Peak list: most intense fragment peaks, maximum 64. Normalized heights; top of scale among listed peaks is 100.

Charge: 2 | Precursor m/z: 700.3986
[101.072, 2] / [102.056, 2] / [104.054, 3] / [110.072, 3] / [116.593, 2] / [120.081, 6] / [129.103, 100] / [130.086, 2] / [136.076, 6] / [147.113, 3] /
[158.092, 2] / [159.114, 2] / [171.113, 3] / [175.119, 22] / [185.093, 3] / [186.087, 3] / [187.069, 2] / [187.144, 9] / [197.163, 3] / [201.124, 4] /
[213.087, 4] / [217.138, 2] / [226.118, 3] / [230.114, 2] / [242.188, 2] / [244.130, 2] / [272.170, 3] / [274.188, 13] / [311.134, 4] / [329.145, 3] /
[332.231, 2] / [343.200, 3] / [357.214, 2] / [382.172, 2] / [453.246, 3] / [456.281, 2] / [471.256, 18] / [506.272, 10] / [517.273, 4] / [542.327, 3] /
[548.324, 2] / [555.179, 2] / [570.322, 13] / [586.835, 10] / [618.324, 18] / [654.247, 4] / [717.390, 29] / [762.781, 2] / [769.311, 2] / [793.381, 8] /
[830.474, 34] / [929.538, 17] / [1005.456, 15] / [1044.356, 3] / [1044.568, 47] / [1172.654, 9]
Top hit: GGIKDVLVTNEVR [99%]
Formula: C60H106N18O20
Precursor error: -0.3 ppm
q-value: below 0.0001
Protein match: 3-hydroxy-D-aspartate aldolase (bhcC, A1B8Z1)
Position in protein: 96-108
Precursor neutral mass: 1398.783 Da
Annotated peaks:
[101.072, 2] unknown / [102.056, 2] imm. E / [104.054, 3] unknown / [110.072, 3] unknown / [116.593, 2] unknown / [120.081, 6] unknown / [129.103, 100] unknown / [130.086, 2] unknown / [136.076, 6] unknown / [147.113, 3] unknown /
[158.092, 2] y1-NH3+ / [159.114, 2] unknown / [171.113, 3] int GI / [175.119, 22] y1+ / [185.093, 3] unknown / [186.087, 3] unknown / [187.069, 2] unknown / [187.144, 9] unknown / [197.163, 3] unknown / [201.124, 4] int VT /
[213.087, 4] unknown / [217.138, 2] unknown / [226.118, 3] unknown / [230.114, 2] unknown / [242.188, 2] int IK / [244.130, 2] int KD / [272.170, 3] unknown / [274.188, 13] y2+ / [311.134, 4] unknown / [329.145, 3] unknown /
[332.231, 2] unknown / [343.200, 3] int KDV / [357.214, 2] int IKD / [382.172, 2] unknown / [453.246, 3] b5-H2O+ / [456.281, 2] int IKDV / [471.256, 18] b5+ / [506.272, 10] unknown / [517.273, 4] y4+ / [542.327, 3] a6+ /
[548.324, 2] unknown / [555.179, 2] unknown / [570.322, 13] b6+ / [586.835, 10] y10++ / [618.324, 18] y5+ / [654.247, 4] unknown / [717.390, 29] y6+ / [762.781, 2] unknown / [769.311, 2] unknown / [793.381, 8] unknown /
[830.474, 34] y7+ / [929.538, 17] y8+ / [1005.456, 15] unknown / [1044.356, 3] unknown / [1044.568, 47] y9+ / [1172.654, 9] y10+

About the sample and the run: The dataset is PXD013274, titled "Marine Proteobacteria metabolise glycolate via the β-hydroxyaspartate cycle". The sample originates from Paracoccus denitrificans PD1222. Sample details: strain: PD1222; material: cells; time: mid-exponential phase; extract: SDS lysate, tryptic peptides (SP3). Proteolysis: trypsin. What were the spectra measured on? Q Exactive.